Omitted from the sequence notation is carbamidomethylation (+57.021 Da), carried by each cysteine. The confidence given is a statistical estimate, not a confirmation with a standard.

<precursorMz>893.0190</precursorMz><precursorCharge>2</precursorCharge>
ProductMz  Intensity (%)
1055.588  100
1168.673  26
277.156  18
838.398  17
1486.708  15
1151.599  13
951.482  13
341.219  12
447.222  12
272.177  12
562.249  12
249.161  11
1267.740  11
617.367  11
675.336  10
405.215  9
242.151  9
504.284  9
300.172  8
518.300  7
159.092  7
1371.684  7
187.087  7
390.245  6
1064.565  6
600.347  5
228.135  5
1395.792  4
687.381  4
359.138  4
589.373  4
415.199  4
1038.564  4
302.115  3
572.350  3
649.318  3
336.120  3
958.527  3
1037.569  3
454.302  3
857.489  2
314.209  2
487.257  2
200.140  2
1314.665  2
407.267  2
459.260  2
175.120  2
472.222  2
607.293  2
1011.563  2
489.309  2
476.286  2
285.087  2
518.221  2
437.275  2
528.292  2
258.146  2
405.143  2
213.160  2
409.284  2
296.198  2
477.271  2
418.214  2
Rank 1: IYLQVIPTGISPTLNR (confident, 99%)
Modified residues: none | Monoisotopic mass: 1784.0196 Da | Error: +2.1 ppm | Share of listed intensity explained: 59% | Order not shown by the fragments: I1-Y2, G9-I10, P12-N15
Peak assignments: y1 = 175.120, y5 = 600.347, y6 = 687.381, y8 = 857.489, y9 = 958.527, y10 = 1055.588, y10²⁺ = 528.292, y11 = 1168.673, y12 = 1267.740, y13 = 1395.792, b2 = 277.156, b3 = 390.245, b4 = 518.300, b5 = 617.367, y10-H2O = 1037.569, y10-NH3 = 1038.564, a2 = 249.161, a5 = 589.373, int. QV-CO = 200.140, int. VI = 213.160, int. QV = 228.135, int. LQ = 242.151, int. GIS = 258.146, int. LQV = 341.219, int. YLQ = 405.215, int. LQVI = 454.302, int. YLQV = 504.284
Probably mixed in: LWDGYSLLYIDGNEK, charge 2, m/z 893.44; its peaks: b2 = 300.172, b3 = 415.199, y4 = 447.222, b4 = 472.222, y5 = 562.249, y6 = 675.336, y7 = 838.398, y8 = 951.482, y9 = 1064.565, y10 = 1151.599, y11 = 1314.665, y12 = 1371.684, y13 = 1486.708

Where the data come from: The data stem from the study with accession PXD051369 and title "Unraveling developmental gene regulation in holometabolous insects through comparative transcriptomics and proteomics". Organism: Bombyx mori. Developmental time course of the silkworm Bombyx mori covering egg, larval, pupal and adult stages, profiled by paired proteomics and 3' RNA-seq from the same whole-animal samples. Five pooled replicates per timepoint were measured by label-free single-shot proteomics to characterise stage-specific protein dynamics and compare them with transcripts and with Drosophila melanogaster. The sample: material: whole animal; time: pupa, day 3 post-pupation; stage: pupa. Proteins were subjected to digestion with trypsin. Run on Orbitrap Exploris 480, fragmented with HCD.